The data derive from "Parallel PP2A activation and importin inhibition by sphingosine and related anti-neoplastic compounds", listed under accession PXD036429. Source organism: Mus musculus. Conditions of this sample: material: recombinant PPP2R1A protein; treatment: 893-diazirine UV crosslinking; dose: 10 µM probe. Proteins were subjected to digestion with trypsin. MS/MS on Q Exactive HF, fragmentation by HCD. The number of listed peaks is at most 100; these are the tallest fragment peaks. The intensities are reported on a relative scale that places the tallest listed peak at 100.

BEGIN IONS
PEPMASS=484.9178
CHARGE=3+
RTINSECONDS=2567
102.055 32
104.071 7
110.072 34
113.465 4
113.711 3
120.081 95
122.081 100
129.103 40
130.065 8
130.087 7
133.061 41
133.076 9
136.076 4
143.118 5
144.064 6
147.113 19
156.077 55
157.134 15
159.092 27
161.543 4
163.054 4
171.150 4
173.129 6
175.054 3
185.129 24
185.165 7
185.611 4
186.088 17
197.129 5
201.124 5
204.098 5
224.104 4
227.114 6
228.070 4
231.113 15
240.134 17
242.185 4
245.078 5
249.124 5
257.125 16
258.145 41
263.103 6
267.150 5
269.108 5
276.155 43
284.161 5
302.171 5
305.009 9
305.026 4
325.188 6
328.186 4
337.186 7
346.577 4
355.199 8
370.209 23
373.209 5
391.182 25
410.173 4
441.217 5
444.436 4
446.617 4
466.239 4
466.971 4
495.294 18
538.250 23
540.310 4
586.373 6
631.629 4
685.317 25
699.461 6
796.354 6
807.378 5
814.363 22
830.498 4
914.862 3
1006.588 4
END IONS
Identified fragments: 147.113 = y1 +K, 276.155 = y2 +E, 391.182 = y3 +D, 538.250 = y4 +F, 685.317 = y5 +F, 814.363 = y6 +E, 185.129 = b2 +LA, 370.209 = b4 +GQ, 540.310 = b6 +LG, 129.103 = y1-H2O, 130.087 = y1-NH3, 258.145 = y2-H2O, 796.354 = y6-H2O, 157.134 = a2, 257.125 = int AGQ, 410.173 = int FFD, 102.055 = E immonium, 120.081 = F immonium
Best hit: LAGQLGVEFFDEK (confident)
PTMs: none
Monoisotopic mass: 1451.7296 Da
Explained intensity: 45%
Precursor neutral mass: 1451.732 Da
Termini: one end was not made by the enzyme
Stretches of unproven order: L1-A2, G3-Q4, L5-G6